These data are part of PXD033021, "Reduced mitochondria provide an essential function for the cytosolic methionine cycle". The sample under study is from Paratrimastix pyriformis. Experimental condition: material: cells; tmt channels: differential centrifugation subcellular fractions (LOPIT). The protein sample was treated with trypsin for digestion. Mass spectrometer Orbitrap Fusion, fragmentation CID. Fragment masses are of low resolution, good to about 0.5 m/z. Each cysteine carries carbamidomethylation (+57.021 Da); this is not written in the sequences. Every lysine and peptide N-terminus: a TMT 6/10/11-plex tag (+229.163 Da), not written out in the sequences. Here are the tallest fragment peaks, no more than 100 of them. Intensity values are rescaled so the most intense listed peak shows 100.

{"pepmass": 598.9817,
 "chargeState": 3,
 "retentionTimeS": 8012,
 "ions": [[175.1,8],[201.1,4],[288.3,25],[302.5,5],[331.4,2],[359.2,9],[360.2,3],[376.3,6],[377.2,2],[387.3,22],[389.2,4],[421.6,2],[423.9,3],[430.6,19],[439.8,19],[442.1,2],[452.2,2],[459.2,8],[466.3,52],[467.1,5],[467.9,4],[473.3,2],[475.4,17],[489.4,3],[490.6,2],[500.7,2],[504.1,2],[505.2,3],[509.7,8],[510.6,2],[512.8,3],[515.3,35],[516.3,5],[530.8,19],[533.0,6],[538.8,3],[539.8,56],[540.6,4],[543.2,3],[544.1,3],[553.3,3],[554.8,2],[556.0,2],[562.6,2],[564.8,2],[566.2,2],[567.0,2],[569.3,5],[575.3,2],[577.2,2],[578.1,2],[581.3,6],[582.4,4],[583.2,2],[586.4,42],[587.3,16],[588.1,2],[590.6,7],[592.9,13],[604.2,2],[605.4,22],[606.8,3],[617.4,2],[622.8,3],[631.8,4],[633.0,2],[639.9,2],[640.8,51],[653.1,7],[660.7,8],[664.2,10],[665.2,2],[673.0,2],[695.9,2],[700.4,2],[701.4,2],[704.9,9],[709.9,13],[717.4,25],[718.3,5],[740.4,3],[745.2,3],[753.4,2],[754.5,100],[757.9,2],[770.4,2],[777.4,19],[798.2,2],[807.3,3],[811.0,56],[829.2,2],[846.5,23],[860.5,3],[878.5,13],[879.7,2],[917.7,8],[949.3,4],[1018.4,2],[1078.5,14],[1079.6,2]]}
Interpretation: TSDMLTAEMAQVLR (almost certain)
Precursor mass error: +0.8 ppm
Intensity explained: 76%
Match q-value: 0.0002
Taxon: Paratrimastix pyriformis
Neutral mass: 1793.923 Da
Order not shown by the fragments: T1-M4
Annotation:
  175.1 y1 +R
  288.3 y2 +L
  387.3 y3 +V
  515.3 y4 +Q
  586.4 y5 +A
  717.4 y6 +M
  359.2 y6^2
  846.5 y7 +E
  423.9 y7^2
  459.2 y8^2 +A
  509.7 y9^2 +T
  664.2 b4
  777.4 b5 +L
  878.5 b6 +T
  439.8 b6^2
  475.4 b7^2 +A
  1078.5 b8 +E
  539.8 b8^2
  605.4 b9^2 +M
  640.8 b10^2 +A
  704.9 b11^2 +Q
  754.5 b12^2 +V
  811.0 b13^2 +L
  569.3 y5-NH3
  700.4 y6-NH3
  860.5 b6-H2O
  466.3 b7-H2O^2
  530.8 b8-H2O^2
  592.9 precursor-H2O^3
  516.3 y4 iso1
  587.3 y5 iso1
  665.2 b4 iso1
  718.3 y6 iso1
  1079.6 b8 iso1